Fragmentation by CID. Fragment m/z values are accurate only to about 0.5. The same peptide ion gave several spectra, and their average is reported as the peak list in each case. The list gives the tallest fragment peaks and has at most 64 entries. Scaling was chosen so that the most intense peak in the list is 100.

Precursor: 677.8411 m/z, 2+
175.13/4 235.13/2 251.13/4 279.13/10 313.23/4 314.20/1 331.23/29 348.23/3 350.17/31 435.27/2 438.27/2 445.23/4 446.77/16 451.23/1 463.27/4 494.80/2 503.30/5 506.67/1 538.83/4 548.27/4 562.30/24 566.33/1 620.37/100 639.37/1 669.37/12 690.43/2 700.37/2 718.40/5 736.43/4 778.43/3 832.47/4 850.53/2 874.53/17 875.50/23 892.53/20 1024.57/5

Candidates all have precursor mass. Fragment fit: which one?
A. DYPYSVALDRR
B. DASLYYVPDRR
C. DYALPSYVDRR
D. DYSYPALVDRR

DYALPSYVDRR, choice C. Count the b and y ions that match: 6 for A, 4 for B, 11 for C and 7 for D.

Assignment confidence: 99%
Annotated peaks: 175.13 y1, 251.13 a2, 279.13 b2, 313.23 y2-18, 331.23 y2, 350.17 b3, 445.23 b4-18, 446.77 y7^2+, 463.27 b4, 503.30 y8^2+, 538.83 y9^2+, 620.37 y10^2+, 690.43 y5-18, 778.43 y6-17, 874.53 y7-18, 875.50 y7-17, 892.53 y7, 1024.57 b9